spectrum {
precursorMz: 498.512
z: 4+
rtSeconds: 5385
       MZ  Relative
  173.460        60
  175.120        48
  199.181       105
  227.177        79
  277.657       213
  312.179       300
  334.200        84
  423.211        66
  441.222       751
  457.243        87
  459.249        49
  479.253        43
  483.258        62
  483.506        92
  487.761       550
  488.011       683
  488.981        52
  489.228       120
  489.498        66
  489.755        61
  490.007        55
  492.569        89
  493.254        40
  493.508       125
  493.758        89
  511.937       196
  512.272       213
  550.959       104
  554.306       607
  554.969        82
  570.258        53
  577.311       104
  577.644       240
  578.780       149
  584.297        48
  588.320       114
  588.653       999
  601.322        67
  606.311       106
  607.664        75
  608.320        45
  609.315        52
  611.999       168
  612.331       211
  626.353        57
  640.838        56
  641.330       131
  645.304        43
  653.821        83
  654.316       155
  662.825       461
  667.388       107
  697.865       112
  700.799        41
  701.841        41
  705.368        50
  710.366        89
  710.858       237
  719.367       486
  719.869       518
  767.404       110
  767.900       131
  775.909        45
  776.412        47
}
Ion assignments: 175.12 -> y1 +R | 312.18 -> y2 +H | 441.22 -> y3 +E | 554.31 -> y4 +L | 277.66 -> y4++ | 667.39 -> y5 +L | 334.20 -> y5++ | 767.40 -> y13++ | 511.94 -> y13+++ | 588.32 -> y15+++ +TK | 612.00 -> y16+++ +A | 459.25 -> y16++++ | 578.78 -> b10++ | 662.83 -> b12++ +PA | 719.37 -> b13++ +L | 775.91 -> b14++ +L | 606.31 -> b16+++ +EH | 423.21 -> y3-H2O | 653.82 -> b12-H2O++ | 654.32 -> b12-NH3++ | 710.37 -> b13-H2O++ | 710.86 -> b13-NH3++ | 199.18 -> internal LL-CO | 227.18 -> internal LL | 512.27 -> y13+++ iso1 | 612.33 -> y16+++ iso1 | 719.87 -> b13++ iso1 | 767.90 -> y13++ iso1 | 776.41 -> b14++ iso1
Matches:
1. (carb)-NATKPSRDWGPALLEHR (0.80)

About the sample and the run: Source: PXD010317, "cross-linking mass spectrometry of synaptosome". The sample analysed here came from Mus musculus. The sample: run type: fraction series; strain: C57BL/6; material: cerebellum; extract: synaptosome fraction; treatment: DSSO cross-linking; fraction: SCX fraction 19. The sample was digested using trypsin. Fragment spectra were generated by CID and measured on LTQ Orbitrap Elite.